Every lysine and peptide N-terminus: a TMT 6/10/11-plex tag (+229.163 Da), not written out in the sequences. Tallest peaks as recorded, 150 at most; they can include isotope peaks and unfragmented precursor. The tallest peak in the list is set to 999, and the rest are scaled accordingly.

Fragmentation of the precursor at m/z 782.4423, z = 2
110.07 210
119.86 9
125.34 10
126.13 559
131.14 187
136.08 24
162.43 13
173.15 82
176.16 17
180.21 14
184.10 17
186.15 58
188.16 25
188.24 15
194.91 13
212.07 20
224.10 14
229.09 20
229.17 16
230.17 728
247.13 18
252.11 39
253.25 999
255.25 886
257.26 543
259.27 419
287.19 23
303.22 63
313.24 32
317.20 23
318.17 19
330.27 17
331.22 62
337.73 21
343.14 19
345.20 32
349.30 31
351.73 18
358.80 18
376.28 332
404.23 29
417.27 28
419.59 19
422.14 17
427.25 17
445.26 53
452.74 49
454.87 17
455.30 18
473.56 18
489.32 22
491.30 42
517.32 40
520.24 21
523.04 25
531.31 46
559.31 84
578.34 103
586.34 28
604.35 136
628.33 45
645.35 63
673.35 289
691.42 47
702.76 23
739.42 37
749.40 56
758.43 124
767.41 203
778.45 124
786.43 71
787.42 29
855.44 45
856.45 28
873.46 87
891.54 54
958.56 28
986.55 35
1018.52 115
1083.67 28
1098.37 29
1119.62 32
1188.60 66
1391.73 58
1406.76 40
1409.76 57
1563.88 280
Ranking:
  TNNNISISDK [secure]
Modifications: only the fixed ones | Calculated monoisotopic mass: 1562.8670 Da | Precursor error: +2.0 ppm | Matched intensity: 42% | Backbone bonds with an ion: 9 of 9 | Species: Pisum sativum
Marked peaks: 126.13 is tag reporter, 131.14 is tag reporter, 230.17 is intact tag, 303.22 is a1, 331.22 is b1, 343.14 is internal NNN, 376.28 is y1, 417.27 is a2, 427.25 is b2-18, 445.26 is b2, 491.30 is y2, 531.31 is a3, 559.31 is b3, 578.34 is y3, 645.35 is a4, 673.35 is b4, 691.42 is y4, 758.43 is a5, 778.45 is y5, 786.43 is b5, 873.46 is b6, 891.54 is y6, 986.55 is b7, 1119.62 is y8, 1188.60 is b9, 1563.88 is precursor

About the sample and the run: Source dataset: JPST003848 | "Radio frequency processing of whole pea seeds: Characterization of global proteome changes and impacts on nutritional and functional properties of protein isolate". The sample under study is from Lathyrus oleraceus subsp. oleraceus. Conditions of this sample: material: seed protein isolate. Digestion protease: trypsin. MS/MS acquired on Q Exactive.